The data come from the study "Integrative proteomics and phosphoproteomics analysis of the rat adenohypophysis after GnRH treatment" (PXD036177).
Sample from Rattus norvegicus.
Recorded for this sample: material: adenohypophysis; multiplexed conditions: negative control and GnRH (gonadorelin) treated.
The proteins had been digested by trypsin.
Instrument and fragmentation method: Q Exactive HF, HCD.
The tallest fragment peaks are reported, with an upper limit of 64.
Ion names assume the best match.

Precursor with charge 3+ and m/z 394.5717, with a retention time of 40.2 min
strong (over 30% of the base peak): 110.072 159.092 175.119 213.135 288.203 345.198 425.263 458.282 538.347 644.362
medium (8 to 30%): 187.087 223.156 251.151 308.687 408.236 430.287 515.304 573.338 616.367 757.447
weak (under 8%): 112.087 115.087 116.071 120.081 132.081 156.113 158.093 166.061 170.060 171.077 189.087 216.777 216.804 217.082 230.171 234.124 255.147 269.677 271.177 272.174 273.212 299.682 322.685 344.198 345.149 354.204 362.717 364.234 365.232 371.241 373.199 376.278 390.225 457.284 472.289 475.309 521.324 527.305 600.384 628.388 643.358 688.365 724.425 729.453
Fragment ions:
175.119,y1
288.203,y2
425.263,y3
213.135,y3(2+)
538.347,y4
269.677,y4(2+)
724.425,y5
362.717,y5(2+)
345.198,b1
458.282,b2
644.362,b3
757.447,b4
158.093,y1-17
271.177,y2-17
408.236,y3-17
521.324,y4-17
354.204,y5-17(2+)
430.287,a2
616.367,a3
729.453,a4
223.156,internal-LH-28
251.151,internal-LH
364.234,internal-LHI
110.072,H immonium
112.087,R-17 immonium
159.092,W immonium
230.171,tag ion
Peptide call: [TMT6plex]-DLWLHIR
Assignment confidence: secure, 99%
Formula: C53[13C]4H89N14[15N]O12
Calculated monoisotopic mass: 1180.6920 Da
Precursor mass error: +1.1 ppm
Precursor neutral mass: 1180.693 Da
Order not shown by the fragments: none